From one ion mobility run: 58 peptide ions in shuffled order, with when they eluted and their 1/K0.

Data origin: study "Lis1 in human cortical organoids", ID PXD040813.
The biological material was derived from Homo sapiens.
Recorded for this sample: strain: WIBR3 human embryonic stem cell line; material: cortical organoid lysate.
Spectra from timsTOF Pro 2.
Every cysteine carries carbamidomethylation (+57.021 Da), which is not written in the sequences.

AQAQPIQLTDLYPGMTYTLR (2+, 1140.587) RT 75.4 min; 1/K0 = 1.219
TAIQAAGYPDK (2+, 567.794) RT 19.9 min; 1/K0 = 0.866
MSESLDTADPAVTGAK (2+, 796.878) RT 35.3 min; 1/K0 = 0.992
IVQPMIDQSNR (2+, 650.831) RT 27.7 min; 1/K0 = 0.896
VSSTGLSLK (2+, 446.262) RT 20.9 min; 1/K0 = 0.772
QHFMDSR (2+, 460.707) RT 6.2 min; 1/K0 = 0.784
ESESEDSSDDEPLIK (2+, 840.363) RT 27.8 min; 1/K0 = 1.005
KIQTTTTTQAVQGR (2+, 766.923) RT 10.0 min; 1/K0 = 0.998
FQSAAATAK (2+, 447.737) RT 6.4 min; 1/K0 = 0.763
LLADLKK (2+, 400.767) RT 10.3 min; 1/K0 = 0.733
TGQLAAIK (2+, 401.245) RT 14.0 min; 1/K0 = 0.724
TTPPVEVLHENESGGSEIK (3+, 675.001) RT 35.8 min; 1/K0 = 0.863
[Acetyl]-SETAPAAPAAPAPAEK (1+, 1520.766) RT 33.3 min; 1/K0 = 1.547
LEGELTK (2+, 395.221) RT 10.6 min; 1/K0 = 0.732
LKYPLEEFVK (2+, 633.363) RT 52.4 min; 1/K0 = 0.942
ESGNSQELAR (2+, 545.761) RT 4.9 min; 1/K0 = 0.804
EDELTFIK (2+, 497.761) RT 44.8 min; 1/K0 = 0.806
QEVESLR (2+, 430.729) RT 10.7 min; 1/K0 = 0.789
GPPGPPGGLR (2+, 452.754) RT 19.4 min; 1/K0 = 0.747
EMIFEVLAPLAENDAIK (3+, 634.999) RT 90.2 min; 1/K0 = 0.887
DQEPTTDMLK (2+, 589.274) RT 29.9 min; 1/K0 = 0.892
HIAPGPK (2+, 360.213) RT 3.1 min; 1/K0 = 0.757
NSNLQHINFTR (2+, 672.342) RT 23.4 min; 1/K0 = 0.932
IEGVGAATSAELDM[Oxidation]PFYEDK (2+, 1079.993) RT 57.3 min; 1/K0 = 1.161
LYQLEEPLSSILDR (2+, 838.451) RT 74.8 min; 1/K0 = 1.030
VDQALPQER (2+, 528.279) RT 15.0 min; 1/K0 = 0.823
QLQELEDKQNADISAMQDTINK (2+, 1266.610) RT 47.5 min; 1/K0 = 1.271
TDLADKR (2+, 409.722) RT 0.1 min; 1/K0 = 0.715
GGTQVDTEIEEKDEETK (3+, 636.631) RT 19.9 min; 1/K0 = 0.861
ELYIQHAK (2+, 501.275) RT 10.8 min; 1/K0 = 0.839
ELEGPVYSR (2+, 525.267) RT 23.2 min; 1/K0 = 0.832
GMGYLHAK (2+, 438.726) RT 9.7 min; 1/K0 = 0.767
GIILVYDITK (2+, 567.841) RT 60.7 min; 1/K0 = 0.868
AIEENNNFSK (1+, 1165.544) RT 12.9 min; 1/K0 = 1.461
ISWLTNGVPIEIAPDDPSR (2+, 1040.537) RT 75.0 min; 1/K0 = 1.137
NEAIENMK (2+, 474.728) RT 11.8 min; 1/K0 = 0.781
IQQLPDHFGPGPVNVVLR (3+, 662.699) RT 59.3 min; 1/K0 = 0.824
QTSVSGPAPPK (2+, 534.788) RT 11.7 min; 1/K0 = 0.834
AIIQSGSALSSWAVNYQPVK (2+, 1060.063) RT 64.7 min; 1/K0 = 1.268
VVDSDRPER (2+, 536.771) RT 3.8 min; 1/K0 = 0.836
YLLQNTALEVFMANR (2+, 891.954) RT 78.2 min; 1/K0 = 1.072
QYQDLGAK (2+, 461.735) RT 9.7 min; 1/K0 = 0.779
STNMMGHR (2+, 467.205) RT 3.4 min; 1/K0 = 0.786
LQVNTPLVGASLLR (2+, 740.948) RT 64.2 min; 1/K0 = 1.010
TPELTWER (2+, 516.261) RT 35.3 min; 1/K0 = 0.813
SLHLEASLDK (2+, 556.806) RT 27.6 min; 1/K0 = 0.862
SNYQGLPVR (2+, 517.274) RT 24.1 min; 1/K0 = 0.807
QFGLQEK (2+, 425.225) RT 17.8 min; 1/K0 = 0.748
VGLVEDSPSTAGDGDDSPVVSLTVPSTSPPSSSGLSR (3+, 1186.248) RT 67.1 min; 1/K0 = 1.074
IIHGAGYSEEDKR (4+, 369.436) RT 7.9 min; 1/K0 = 0.704
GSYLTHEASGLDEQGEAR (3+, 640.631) RT 27.8 min; 1/K0 = 0.834
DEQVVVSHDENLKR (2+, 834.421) RT 16.0 min; 1/K0 = 1.015
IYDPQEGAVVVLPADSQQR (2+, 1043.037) RT 53.3 min; 1/K0 = 1.111
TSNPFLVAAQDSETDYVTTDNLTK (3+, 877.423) RT 67.4 min; 1/K0 = 0.962
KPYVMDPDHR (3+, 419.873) RT 9.9 min; 1/K0 = 0.697
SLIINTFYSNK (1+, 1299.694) RT 53.4 min; 1/K0 = 1.542
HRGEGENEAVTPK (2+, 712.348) RT 4.0 min; 1/K0 = 0.967
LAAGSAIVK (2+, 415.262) RT 17.9 min; 1/K0 = 0.735